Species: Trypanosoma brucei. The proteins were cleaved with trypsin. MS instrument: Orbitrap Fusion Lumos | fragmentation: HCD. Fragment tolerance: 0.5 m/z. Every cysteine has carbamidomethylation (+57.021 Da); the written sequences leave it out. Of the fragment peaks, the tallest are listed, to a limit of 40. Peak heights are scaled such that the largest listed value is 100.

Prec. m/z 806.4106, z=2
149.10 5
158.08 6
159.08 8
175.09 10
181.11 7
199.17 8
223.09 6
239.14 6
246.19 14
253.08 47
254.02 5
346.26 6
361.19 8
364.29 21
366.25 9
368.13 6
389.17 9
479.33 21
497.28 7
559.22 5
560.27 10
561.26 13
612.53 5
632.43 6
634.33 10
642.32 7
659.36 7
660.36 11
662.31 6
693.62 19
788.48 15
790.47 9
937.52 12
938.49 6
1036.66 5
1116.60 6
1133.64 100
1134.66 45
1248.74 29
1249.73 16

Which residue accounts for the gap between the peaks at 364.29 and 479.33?
They sit 115.04 apart, and that matches aspartate (D) (residue mass 115.03).

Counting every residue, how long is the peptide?
It contains 13 residues.

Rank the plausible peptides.
LLHDPVFQQQCAR
Est. probability: 99%

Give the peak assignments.
y1 175.09
y2 246.19
y5 662.31
y6 790.47
y7 937.52
y8 1036.66
y9 1133.64
y10 1248.74
y11++ 693.62
b3 364.29
b4 479.33
y1-NH3 158.08
y3-NH3 389.17
y9-NH3 1116.60
b3-H2O 346.26
a2 199.17
y7 13C 938.49
y9 13C 1134.66
y10 13C 1249.73

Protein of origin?
Clu domain-containing protein (Tb08.4A8.470, Q57UX4), residues 2263 to 2275.

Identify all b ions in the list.
b3 and b4.